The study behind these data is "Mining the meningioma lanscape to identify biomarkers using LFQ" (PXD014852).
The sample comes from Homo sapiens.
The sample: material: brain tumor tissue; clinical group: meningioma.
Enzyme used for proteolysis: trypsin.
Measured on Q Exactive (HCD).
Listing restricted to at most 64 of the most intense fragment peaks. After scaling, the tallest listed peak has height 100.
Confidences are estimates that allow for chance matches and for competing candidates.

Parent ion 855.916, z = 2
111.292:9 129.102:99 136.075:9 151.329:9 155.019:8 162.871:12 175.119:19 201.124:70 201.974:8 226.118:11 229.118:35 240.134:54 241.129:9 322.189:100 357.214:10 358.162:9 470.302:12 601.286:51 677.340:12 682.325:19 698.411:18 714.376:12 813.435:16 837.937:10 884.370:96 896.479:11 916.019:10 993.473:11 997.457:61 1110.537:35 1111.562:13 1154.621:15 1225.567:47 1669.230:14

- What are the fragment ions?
  y1 +R at 175.12, y2 +F at 322.19, y6 at 682.33, y8 +SD at 884.37, y9 +I at 997.46, y10 +I at 1110.54, y11 +D at 1225.57, y12^2+ +K at 677.34, b2 +DL at 229.12, b3 +E at 358.16, b5 +KD at 601.29, b6 +I at 714.38, b8-H2O at 896.48, a2 at 201.12, KDI internal at 357.21, KDII internal at 470.30

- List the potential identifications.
  DLEKDIISDTSGDFR, 99%

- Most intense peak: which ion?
  m/z 322.189 is identified as y2, representing the last 2 residues (FR), charge 1+.

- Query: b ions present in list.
  b2, b3, b5 and b6.

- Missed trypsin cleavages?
  1 left uncut: after K4.